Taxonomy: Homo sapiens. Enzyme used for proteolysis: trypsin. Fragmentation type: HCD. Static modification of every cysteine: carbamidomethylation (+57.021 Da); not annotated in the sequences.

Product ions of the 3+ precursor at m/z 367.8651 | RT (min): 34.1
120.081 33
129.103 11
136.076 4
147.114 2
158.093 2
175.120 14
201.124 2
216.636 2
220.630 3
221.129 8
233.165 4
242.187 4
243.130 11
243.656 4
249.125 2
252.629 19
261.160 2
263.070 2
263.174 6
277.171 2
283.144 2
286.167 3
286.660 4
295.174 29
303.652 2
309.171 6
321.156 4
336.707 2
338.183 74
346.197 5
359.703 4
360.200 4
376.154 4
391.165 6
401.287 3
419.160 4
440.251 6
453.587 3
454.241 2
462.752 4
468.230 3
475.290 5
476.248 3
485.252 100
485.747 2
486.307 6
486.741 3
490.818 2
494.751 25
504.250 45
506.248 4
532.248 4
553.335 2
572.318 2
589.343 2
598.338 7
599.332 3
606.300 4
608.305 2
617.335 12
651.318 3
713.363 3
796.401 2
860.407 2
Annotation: 485.252 is y3; 338.183 is y2; 504.250 is b4; 120.081 is immonium F; 494.751 is y7^2; 252.629 is b4^2; 175.120 is y1; 617.335 is b5; 243.130 is y3^2; 598.338 is y4; 391.165 is internal KM[+15.9949]D; 309.171 is b5^2; 440.251 is b4-CH4SO; 462.752 is y7-CH4SO^2; 136.076 is immonium Y; 376.154 is internal M[+15.9949]DL; 321.156 is y2-NH3; 233.165 is internal LF-CO; 242.187 is b2; 468.230 is y3-NH3; 713.363 is y5; 553.335 is b5-CH4SO; 263.070 is internal M[+15.9949]D; 860.407 is y6; 589.343 is a5; 261.160 is internal LF; 485.747 is y7-H2O^2; 796.401 is y6-CH4SO; 158.093 is y1-NH3
Candidate peptides: {"LKM[+15.9949]DLFYR": "confident, 99%"}
Modifications: oxidation on M3 | Molecular formula: C51H80N12O13S | Monoisotopic mass: 1100.5689 Da | Precursor error: +4.2 ppm | Matched intensity: 73%